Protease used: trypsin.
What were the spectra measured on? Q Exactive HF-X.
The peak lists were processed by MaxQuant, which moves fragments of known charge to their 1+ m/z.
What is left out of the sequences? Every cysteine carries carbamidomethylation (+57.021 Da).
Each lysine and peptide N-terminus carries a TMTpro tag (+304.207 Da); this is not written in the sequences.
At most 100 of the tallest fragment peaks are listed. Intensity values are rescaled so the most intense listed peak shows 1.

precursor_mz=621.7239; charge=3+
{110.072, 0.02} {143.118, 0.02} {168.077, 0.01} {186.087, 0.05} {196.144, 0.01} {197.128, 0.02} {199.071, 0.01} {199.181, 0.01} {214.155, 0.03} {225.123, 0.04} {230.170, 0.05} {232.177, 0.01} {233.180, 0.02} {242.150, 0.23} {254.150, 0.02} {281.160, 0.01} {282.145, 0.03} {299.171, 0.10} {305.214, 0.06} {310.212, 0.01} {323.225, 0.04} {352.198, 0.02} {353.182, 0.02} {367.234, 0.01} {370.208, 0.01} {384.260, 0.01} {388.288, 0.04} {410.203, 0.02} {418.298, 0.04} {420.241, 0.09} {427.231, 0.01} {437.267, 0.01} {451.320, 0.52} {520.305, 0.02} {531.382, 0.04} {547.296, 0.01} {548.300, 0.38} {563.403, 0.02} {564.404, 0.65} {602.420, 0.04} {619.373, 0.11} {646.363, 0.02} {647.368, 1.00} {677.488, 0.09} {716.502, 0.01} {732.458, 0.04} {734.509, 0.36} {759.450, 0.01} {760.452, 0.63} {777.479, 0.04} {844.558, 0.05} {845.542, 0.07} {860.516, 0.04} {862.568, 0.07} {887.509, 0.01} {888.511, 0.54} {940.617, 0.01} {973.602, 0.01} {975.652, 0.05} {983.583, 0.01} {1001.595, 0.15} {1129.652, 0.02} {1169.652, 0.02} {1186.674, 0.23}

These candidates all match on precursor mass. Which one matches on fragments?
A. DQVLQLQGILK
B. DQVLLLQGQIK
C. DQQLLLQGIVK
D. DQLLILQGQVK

Selected: A, DQVLQLQGILK.

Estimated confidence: 0.99
Ions assigned: 186.087 -> internal-QG | 214.155 -> internal-LQ-CO | 242.150 -> internal-LQ | 299.171 -> internal-LQG | 305.214 -> cleaved tag | 370.208 -> internal-QLQ | 420.241 -> b_1 | 427.231 -> internal-QLQG | 451.320 -> y_1 | 520.305 -> a_2 | 548.300 -> b_2 | 564.404 -> y_2 | 619.373 -> a_3 | 647.368 -> b_3 | 677.488 -> y_3 | 716.502 -> y_4-H2O | 732.458 -> a_4 | 734.509 -> y_4 | 760.452 -> b_4 | 845.542 -> y_5-NH3 | 860.516 -> a_5 | 862.568 -> y_5 | 888.511 -> b_5 | 973.602 -> a_6 | 975.652 -> y_6 | 983.583 -> b_6-H2O | 1001.595 -> b_6 | 1129.652 -> b_7 | 1169.652 -> b_8-NH3 | 1186.674 -> b_8